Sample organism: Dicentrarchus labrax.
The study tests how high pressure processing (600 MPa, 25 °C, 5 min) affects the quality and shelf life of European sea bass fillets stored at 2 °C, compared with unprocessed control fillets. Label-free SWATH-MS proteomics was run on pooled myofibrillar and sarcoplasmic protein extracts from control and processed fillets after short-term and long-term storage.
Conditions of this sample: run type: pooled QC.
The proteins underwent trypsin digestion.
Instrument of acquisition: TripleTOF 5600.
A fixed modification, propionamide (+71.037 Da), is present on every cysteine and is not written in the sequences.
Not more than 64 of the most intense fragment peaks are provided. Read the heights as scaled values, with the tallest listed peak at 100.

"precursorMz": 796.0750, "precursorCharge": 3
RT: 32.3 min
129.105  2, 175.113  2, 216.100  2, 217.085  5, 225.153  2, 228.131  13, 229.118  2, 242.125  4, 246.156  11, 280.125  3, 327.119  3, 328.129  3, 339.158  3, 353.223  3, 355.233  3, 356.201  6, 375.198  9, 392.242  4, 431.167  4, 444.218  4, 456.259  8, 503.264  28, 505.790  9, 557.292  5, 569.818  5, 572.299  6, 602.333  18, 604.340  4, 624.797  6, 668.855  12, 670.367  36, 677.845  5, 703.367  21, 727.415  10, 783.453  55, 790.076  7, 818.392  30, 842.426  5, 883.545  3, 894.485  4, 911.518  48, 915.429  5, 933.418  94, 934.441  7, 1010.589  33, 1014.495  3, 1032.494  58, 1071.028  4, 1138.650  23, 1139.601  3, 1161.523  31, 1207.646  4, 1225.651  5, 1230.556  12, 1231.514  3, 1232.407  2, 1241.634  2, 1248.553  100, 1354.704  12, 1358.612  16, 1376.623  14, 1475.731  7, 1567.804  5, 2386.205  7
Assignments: 1248.553 y11 | 933.418 y8 | 1032.494 y9 | 783.453 b7 | 911.518 b8 | 670.367 b6 | 1010.589 b9 | 1161.523 y10 | 818.392 y7 | 503.264 y4 | 1138.650 b10 | 703.367 y6 | 602.333 y5 | 1358.612 y12-18 | 1376.623 y12 | 228.131 internal QV | 1230.556 y11-18 | 1354.704 b12 | 668.855 b12-18^2+ | 246.156 y2 | 375.198 y3 | 505.790 b9^2+ | 456.259 b8^2+ | 790.076 p-18^3+ | 2386.205 p | 624.797 y11^2+ | 1225.651 b11 | 557.292 b5 | 569.818 b10^2+ | 842.426 b15^2+ | 915.429 y8-18 | 1071.028 b19^2+ | 1207.646 b11-18 | 604.340 b11-18^2+ | 894.485 b8-17 | 353.223 b3-18 | 355.233 internal LIQ | 1014.495 y9-18 | 1231.514 y11-17 | 229.118 internal DL
Best hit: KLEADLIQVQSEVDDTVQEAR [confident]
Elemental formula: C100H168N28O39; Backbone bonds with an ion: 15 of 20; Precursor neutral mass: 2385.203 Da